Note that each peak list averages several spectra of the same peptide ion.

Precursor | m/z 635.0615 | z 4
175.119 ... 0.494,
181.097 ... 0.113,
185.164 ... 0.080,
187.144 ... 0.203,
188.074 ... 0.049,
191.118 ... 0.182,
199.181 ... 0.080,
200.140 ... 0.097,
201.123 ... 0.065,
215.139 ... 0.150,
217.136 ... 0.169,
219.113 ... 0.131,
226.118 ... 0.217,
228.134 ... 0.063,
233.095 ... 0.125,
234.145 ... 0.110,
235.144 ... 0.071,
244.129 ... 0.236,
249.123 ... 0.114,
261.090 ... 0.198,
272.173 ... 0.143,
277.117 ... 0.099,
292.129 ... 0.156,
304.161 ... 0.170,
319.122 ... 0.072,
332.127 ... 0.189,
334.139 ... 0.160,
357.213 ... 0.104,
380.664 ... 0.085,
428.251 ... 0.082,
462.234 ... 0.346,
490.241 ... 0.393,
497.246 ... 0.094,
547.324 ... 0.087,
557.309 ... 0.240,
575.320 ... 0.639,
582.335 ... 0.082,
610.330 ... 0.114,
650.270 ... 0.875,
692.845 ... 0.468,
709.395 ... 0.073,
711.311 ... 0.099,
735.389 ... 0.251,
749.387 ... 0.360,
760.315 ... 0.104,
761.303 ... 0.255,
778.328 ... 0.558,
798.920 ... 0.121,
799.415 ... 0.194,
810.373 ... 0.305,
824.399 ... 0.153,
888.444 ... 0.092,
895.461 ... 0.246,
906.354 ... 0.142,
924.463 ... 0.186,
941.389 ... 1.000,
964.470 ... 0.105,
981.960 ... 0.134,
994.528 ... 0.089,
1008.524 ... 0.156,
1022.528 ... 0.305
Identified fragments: y6 = 941.389; y4 = 650.270; b5 = 575.320; y5 = 778.328; y1 = 175.119; b12^2+ = 692.845; y3 = 490.241; b13^2+ = 749.387; b4 = 462.234; y5-17 = 761.303; b5-18 = 557.309; internal-DK = 244.129; b14^2+ M+1 = 799.415; a2 = 191.118; y2 = 304.161; b3 = 334.139; internal-YQ = 292.129; y15^2+ = 981.960; b2 = 219.113; b14^2+ = 798.920; internal-PRENI = 610.330; y5-18 = 760.315; internal-DKL = 357.213; internal-NI-28 = 200.140; internal-PREN = 497.246; b8 = 888.444; a5 = 547.324; y5-18^2+ = 380.664; internal-ADKL = 428.251; internal-PRENIV = 709.395; internal-NI = 228.134
Possible sequences:
1) FADKLPSEPRENIVYQC(cam)WER (prob. 99%)
Mods: carbamidomethylation on C17
Theoretical neutral mass: 2536.2169 Da
Bonds covered: 13 of 19
Protein's organism: Escherichia coli

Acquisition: Sample organism: Escherichia coli. Peptide fragmentation: HCD.